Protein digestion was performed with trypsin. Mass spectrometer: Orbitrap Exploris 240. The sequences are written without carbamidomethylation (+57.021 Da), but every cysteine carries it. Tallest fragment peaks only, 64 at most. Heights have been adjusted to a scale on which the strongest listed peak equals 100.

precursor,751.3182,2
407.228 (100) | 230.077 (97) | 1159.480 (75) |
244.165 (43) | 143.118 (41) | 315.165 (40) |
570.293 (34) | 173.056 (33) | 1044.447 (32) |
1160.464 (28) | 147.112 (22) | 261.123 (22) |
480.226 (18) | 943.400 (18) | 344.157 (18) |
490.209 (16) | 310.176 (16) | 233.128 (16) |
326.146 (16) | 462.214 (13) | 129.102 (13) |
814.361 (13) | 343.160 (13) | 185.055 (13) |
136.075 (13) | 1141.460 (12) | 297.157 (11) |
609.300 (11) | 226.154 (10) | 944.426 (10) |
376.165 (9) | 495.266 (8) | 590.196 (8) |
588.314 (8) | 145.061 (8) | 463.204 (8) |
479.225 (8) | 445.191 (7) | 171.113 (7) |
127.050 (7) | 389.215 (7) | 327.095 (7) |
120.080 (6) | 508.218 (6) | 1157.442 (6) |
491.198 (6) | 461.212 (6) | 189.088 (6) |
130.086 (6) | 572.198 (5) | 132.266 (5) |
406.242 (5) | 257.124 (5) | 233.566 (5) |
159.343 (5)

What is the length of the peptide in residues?
The peptide has 13 residues.

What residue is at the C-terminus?
Lysine, symbol K.

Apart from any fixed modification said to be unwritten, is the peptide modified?
Yes, the peptide has deamidation on N1.

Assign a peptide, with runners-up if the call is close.
N(deam)GGIDTEEDYPYK
Estimated confidence: very high
Next best: none found

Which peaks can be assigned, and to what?
y1 147.112
y2 310.176
y3 407.228
y4 570.293
y6 814.361
y7 943.400
y8 1044.447
y9 1159.480
b2 173.056
b3 230.077
b4 343.160
y1-H2O 129.102
y1-NH3 130.086
y3-H2O 389.215
y7-H2O 2+ 463.204
y9-H2O 1141.460
a2 145.061
a4 315.165
GI-CO internal 143.118
GI internal 171.113
YP-CO internal 233.128
YP internal 261.123
Y immonium 136.075

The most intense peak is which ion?
Ion: y3. m/z: 407.228. Corresponds to the last 3 residues (PYK), charge 1+.